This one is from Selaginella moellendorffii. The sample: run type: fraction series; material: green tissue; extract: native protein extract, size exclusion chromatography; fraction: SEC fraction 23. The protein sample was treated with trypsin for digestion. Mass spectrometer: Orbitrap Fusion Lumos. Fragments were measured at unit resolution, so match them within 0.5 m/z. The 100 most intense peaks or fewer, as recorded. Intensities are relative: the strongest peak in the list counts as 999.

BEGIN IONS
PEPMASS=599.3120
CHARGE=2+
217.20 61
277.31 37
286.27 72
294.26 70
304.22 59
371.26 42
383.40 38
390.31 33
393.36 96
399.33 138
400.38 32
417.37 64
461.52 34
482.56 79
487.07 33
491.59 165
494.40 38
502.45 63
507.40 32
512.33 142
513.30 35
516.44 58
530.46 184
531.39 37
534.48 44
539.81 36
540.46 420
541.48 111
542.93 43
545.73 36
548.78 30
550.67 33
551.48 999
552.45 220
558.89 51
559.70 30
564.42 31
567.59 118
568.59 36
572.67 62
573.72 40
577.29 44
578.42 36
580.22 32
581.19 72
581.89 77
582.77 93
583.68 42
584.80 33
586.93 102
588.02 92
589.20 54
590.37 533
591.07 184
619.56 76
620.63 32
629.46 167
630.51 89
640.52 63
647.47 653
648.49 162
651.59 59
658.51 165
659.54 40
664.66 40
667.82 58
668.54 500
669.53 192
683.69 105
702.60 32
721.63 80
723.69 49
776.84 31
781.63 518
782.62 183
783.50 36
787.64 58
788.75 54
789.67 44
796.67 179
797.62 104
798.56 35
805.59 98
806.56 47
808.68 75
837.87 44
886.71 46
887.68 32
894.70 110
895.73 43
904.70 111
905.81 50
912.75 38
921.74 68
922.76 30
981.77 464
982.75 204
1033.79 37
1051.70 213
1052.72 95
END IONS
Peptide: SESLLQFVM[Oxidation]K
Posterior probability: 0.99
Other possibilities: none
Precursor error: -1.4 ppm; Order not shown by the fragments: S1-E2
What each peak is: precursor-18^2 at 590.37, y6 at 781.63, y5 at 668.54, y8 at 981.77, y4 at 540.46, b9 at 1051.70, y8 13C at 982.75, y5 13C at 669.53, b5 at 530.46, y6 13C at 782.62, b6 at 658.51, y8^2 at 491.59, b4-18 at 399.33, y4 13C at 541.48, b8 at 904.70, y7 at 894.70, b7 at 805.59, y3 at 393.36, b9 13C at 1052.72, b3-18 at 286.27, y2 at 294.26, b4 at 417.37, b6-18 at 640.52, b2 at 217.20, b3 at 304.22, b7-18 at 787.64, b8 13C at 905.81, b7 13C at 806.56, b8-18 at 886.71, y7 13C at 895.73, b6 13C at 659.54, b5 13C at 531.39, y2-17 at 277.31